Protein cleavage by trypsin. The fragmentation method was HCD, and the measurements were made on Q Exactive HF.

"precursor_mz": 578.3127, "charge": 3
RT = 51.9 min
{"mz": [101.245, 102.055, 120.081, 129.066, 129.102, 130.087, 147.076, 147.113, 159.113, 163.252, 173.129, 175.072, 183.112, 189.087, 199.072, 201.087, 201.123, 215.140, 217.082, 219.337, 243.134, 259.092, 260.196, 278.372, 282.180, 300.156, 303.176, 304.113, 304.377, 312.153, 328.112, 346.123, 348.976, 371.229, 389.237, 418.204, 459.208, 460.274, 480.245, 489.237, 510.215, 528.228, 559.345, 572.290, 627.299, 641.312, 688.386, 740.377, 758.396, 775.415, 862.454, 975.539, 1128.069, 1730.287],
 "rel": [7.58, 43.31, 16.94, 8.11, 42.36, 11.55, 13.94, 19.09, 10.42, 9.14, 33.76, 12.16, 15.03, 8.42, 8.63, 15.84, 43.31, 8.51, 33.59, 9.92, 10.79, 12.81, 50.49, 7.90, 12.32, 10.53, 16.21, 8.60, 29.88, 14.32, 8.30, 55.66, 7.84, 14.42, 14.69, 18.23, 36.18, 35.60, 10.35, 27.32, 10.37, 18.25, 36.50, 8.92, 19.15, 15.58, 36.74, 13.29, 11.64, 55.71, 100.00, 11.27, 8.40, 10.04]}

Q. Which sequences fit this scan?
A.
1. LSEELSVLSSEVAELK, almost certain

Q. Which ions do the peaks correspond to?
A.
imm. E	102.055
y1-H2O	129.102
y1-NH3	130.087
int(SS-CO)	147.076
y1	147.113
a2	173.129
int(SS)	175.072
b2-H2O	183.112
int(SE-CO)	189.087
int(SE-H2O)	199.072
int(AE)	201.087
b2	201.123
int(EL-CO)	215.140
int(SE)	217.082
int(EL)	243.134
int(EE)	259.092
y2	260.196
int(EVA)	300.156
int(SSE)	304.113
b3-H2O	312.153
int(SEE-H2O)	328.112
int(SEE)	346.123
y3-H2O	371.229
y3	389.237
b4	459.208
y4	460.274
y5	559.345
b5	572.290
b6-H2O	641.312
y6	688.386
b7-H2O	740.377
b7	758.396
y7	775.415
y8	862.454
y9	975.539

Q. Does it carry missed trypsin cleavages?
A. No site was missed.

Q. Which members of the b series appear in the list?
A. b2, b4, b5 and b7.

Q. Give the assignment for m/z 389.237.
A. Ion y3 is the peak at m/z 389.237: the last 3 residues (ELK), charge 1+.